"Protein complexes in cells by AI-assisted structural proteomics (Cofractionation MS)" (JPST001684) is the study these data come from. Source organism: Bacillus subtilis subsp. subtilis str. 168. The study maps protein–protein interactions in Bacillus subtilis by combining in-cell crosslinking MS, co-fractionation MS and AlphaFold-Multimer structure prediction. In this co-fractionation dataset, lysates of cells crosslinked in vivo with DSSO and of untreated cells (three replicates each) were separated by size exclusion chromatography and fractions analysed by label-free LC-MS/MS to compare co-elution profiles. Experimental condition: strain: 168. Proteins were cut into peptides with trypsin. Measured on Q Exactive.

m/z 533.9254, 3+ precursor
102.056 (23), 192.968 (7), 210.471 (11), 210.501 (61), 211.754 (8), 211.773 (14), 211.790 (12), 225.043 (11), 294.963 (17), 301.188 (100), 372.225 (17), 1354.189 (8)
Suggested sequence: TPGREDAAEETAAPGK (confidence 0.60)
Precursor neutral mass: 1598.754 Da
Marked peaks: {"y3": 301.188, "y4": 372.225, "E immonium": 102.056}